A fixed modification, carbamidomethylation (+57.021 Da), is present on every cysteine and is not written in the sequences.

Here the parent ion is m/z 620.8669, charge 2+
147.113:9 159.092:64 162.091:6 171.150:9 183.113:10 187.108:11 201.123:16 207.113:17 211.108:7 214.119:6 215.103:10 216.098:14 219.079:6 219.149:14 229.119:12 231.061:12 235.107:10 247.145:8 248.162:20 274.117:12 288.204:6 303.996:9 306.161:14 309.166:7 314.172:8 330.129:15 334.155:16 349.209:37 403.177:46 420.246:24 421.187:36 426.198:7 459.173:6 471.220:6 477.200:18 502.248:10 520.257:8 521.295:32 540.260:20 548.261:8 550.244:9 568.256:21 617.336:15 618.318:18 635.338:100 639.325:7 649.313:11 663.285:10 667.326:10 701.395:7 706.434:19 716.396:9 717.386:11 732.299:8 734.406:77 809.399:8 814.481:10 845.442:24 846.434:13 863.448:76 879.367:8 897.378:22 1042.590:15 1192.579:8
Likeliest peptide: VVDIIDQLVAR
Estimated probability: 90%
Elemental formula: C55H97N15O17; Calculated monoisotopic mass: 1239.7187 Da; Precursor error: +0.5 ppm; Share of listed intensity explained: 4%; Cleavages seen: 4 of 10; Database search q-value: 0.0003; Protein match: SURP and G-patch domain containing 2 (SUGP2, A0AAA9T8H1); Residues: 606-616; Protein's organism: Bos taurus; Neutral mass: 1239.719 Da; Residues whose order the peaks leave open: D6-R11
What each peak is:
147.113 9 ?
159.092 64 ?
162.091 6 ?
171.150 9 a2
183.113 10 ?
187.108 11 ?
201.123 16 ?
207.113 17 ?
211.108 7 ?
214.119 6 ?
215.103 10 ?
216.098 14 ?
219.079 6 ?
219.149 14 ?
229.119 12 ?
231.061 12 ?
235.107 10 ?
247.145 8 ?
248.162 20 ?
274.117 12 ?
288.204 6 ?
303.996 9 ?
306.161 14 ?
309.166 7 ?
314.172 8 b3
330.129 15 ?
334.155 16 ?
349.209 37 ?
403.177 46 ?
420.246 24 ?
421.187 36 ?
426.198 7 ?
459.173 6 ?
471.220 6 ?
477.200 18 ?
502.248 10 ?
520.257 8 ?
521.295 32 ?
540.260 20 ?
548.261 8 ?
550.244 9 ?
568.256 21 ?
617.336 15 ?
618.318 18 ?
635.338 100 ?
639.325 7 ?
649.313 11 ?
663.285 10 ?
667.326 10 ?
701.395 7 y6
706.434 19 ?
716.396 9 ?
717.386 11 ?
732.299 8 ?
734.406 77 ?
809.399 8 ?
814.481 10 y7
845.442 24 ?
846.434 13 ?
863.448 76 ?
879.367 8 ?
897.378 22 ?
1042.590 15 y9
1192.579 8 ?

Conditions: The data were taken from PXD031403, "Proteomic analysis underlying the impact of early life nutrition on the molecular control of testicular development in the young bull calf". Biological source: Bos taurus. Conditions of this sample: material: testes parenchyma. Protease used: trypsin. Fragment spectra were generated by HCD and measured on Q Exactive.